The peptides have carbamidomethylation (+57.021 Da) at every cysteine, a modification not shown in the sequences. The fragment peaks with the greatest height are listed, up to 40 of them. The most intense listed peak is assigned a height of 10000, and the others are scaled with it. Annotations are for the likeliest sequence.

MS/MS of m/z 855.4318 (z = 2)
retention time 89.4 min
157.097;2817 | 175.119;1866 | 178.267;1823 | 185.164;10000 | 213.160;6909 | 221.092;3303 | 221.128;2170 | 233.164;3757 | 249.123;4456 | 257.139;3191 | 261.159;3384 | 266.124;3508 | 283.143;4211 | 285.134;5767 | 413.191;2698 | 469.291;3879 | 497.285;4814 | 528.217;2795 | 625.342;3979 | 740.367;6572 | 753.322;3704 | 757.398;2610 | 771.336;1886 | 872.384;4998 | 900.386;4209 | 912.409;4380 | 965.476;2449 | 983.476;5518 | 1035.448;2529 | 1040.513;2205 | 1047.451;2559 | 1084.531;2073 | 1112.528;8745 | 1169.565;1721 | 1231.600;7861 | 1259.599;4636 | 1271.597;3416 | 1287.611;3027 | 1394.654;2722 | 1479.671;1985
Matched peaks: 213.160 = b(2) +VL; 497.285 = b(4) +FH; 625.342 = b(5) +Q; 740.367 = b(6) +D; 983.476 = b(8) +KD; 1112.528 = b(9) +E; 1259.599 = b(10) +F; 1479.671 = b(12) +YG; 965.476 = b(8)-H2O; 185.164 = a(2); 469.291 = a(4); 1084.531 = a(9); 1231.600 = a(10); 413.191 = internal-FHQ; 528.217 = internal-FHQD
Candidate: VLFHQDKDEFYGVL (0.99)
Mods: none
Elemental formula: C81H116N18O23
Calculated mass: 1708.8461 Da
Mass error: +1.7 ppm
Intensity explained: 48%
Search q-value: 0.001
Precursor neutral mass: 1708.849 Da
Termini: one end was not made by the enzyme
Order taken from the database: V1-L2, F3-H4, K7-D8, Y11-G12, V13-L14

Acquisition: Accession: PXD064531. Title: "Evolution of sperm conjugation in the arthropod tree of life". Conditions of this sample: organism: Cuerna striata; material: spermatostyles (pooled from several males); extract: SDS-PAGE gel slice, in-gel tryptic digest; fraction: gel slice 4. Peptides were produced with trypsin as the protease. Data acquired on Orbitrap Fusion Lumos.